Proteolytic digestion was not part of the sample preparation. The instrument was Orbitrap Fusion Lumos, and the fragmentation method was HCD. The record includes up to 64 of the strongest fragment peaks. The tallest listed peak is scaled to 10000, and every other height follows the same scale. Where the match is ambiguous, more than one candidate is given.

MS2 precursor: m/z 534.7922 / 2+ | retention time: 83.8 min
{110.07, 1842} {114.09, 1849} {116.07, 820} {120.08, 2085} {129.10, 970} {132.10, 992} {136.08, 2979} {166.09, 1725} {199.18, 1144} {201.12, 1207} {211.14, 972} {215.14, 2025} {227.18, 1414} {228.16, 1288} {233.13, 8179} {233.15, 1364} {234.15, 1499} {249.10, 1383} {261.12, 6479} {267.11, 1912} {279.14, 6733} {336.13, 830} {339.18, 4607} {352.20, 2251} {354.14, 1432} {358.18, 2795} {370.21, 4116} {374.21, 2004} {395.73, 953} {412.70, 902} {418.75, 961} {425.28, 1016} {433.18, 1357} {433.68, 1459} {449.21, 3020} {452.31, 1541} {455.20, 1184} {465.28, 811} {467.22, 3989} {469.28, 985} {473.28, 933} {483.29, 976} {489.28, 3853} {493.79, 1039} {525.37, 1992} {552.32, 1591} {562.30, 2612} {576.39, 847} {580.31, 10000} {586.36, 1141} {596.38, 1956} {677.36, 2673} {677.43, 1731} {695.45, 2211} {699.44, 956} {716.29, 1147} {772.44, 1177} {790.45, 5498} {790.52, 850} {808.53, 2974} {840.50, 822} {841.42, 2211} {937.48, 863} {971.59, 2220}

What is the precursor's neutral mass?
Neutral mass: 1067.570 Da; formula: (m/z − 1.00728) × 2.

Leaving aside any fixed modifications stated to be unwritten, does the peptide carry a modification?
Yes, namely oxidation on M8.

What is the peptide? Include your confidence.
1) EHSLLPLM(ox)L (high)

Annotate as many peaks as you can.
580.31 b5
279.14 y2
790.45 b7
339.18 b6++
467.22 b4
489.28 y4
449.21 b4-H2O
358.18 internal-PLM(ox)
677.36 b6
562.30 b5-H2O
215.14 y2-CH4SO
267.11 b2
114.09 y1-H2O
110.07 imm(H)
552.32 a5
354.14 b3
249.10 b2-H2O
772.44 b7-H2O
425.28 y4-CH4SO
132.10 y1
395.73 b7++
937.48 b8
336.13 b3-H2O
Apparently also in the isolation window: PYLVLLHTL (2+, m/z 534.83): y2 233.15, b2 261.12, y3 370.21, b3 374.21, b4 473.28, y4 483.29, b5 586.36, y5 596.38, y6 695.45, b6 699.44, y7 808.53, y8 971.59